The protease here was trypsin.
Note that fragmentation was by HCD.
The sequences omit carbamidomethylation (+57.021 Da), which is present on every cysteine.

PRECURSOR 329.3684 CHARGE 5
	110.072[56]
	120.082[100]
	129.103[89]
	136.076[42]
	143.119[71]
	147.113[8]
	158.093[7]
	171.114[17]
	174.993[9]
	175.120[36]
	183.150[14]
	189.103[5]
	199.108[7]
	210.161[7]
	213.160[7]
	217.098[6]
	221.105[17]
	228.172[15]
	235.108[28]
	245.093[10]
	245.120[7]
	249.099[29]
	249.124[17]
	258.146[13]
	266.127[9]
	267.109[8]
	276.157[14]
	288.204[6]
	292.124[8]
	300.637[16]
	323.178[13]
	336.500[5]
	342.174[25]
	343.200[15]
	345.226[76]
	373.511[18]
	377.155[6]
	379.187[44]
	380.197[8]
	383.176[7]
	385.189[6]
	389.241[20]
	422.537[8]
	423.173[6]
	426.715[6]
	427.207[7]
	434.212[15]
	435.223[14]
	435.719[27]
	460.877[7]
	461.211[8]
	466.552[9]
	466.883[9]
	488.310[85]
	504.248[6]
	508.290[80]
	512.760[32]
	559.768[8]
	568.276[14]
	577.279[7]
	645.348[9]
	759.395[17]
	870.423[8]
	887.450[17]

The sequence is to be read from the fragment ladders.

Precursor neutral mass is 1641.806 Da (m/z 329.3684, charge state 5+).

y series, reading in from the C-terminus, initial value water plus a proton (19.018):
y1 175.120: +156.102 = R
y2 288.204: +113.084 = L/I
y3 345.226: +57.022 = G
y4 508.290: +163.064 = Y
y5 645.348: +137.058 = H
y6 759.395: +114.047 = N
y7 887.450: +128.055 = Q
Step from the final y ion to the whole peptide (MH+): 755.36 = a gap, left open

b series, reading in from the N-terminus, initial value a proton (1.007):
b2 228.172: +227.165 = a mass that would fit K + V
b3 343.200: +115.028 = D

From b 343.200, y 887.450 and the neutral mass: 413.17 = a gap, left open

What the steps support is <227.165>D<413.17>QNHYGLR; they leave the rest open. Read L as L or I.

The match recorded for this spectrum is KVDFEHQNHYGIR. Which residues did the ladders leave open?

Gap 227.165 -> KV (227.163)
Gap 413.17 -> FEH (413.170)
Whole peptide: calculated 1641.801 Da, measured 1641.806.

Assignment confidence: 99%
Marked peaks:
mz,ion
110.072,imm. H
120.082,imm. F
136.076,imm. Y
143.119,internal GI-28
158.093,y1-17
171.114,internal GI
175.120,y1
210.161,b2-18
228.172,b2
249.099,internal EH-18
266.127,internal HQ
267.109,internal EH
288.204,y2
323.178,y5^2
342.174,y8^3
343.200,b3
345.226,y3
379.187,b9^3
380.197,y6^2
385.189,y9^3
434.212,y10^3
435.719,y7-17^2
504.248,y8-17^2
508.290,y4
512.760,y8^2
568.276,b9^2
577.279,y9^2
645.348,y5
759.395,y6
870.423,y7-17
887.450,y7